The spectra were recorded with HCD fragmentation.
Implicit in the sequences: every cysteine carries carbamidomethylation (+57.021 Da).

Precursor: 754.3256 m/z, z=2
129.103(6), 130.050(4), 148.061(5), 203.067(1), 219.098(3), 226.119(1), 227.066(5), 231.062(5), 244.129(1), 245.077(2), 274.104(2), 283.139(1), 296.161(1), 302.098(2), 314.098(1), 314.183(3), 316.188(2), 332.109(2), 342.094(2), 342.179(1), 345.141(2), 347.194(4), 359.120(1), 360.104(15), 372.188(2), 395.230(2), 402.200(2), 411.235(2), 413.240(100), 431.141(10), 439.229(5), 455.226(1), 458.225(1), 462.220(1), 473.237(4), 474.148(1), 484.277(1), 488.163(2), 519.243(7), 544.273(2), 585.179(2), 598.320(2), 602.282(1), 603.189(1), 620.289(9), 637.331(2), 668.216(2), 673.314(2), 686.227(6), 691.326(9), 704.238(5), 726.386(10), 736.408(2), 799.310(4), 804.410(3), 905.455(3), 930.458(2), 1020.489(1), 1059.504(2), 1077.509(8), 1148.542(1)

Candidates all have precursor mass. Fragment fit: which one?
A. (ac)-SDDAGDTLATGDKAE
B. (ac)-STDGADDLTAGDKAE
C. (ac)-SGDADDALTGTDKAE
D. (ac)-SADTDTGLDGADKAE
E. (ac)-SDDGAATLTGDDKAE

A, sequence (ac)-SDDAGDTLATGDKAE.

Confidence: 0.99
Marked peaks:
| m/z | ion |
|---|---|
| 130.050 | b1 |
| 148.061 | y1 |
| 203.067 | internal-DD-CO |
| 219.098 | y2 |
| 227.066 | b2-H2O |
| 231.062 | internal-DD |
| 244.129 | internal-DK |
| 245.077 | b2 |
| 274.104 | internal-GDT |
| 302.098 | internal-DDA |
| 332.109 | a3 |
| 342.094 | b3-H2O |
| 345.141 | internal-AGDT |
| 347.194 | y3 |
| 359.120 | internal-DDAG |
| 360.104 | b3 |
| 372.188 | internal-GDKA |
| 402.200 | internal-TGDK |
| 431.141 | b4 |
| 462.220 | y4 |
| 488.163 | b5 |
| 519.243 | y5 |
| 585.179 | b6-H2O |
| 602.282 | y6-H2O |
| 603.189 | b6 |
| 620.289 | y6 |
| 673.314 | y7-H2O |
| 686.227 | b7-H2O |
| 691.326 | y7 |
| 704.238 | b7 |
| 799.310 | b8-H2O |
| 804.410 | y8 |
| 905.455 | y9 |
| 1020.489 | y10 |
| 1059.504 | y11-H2O |
| 1077.509 | y11 |
| 1148.542 | y12 |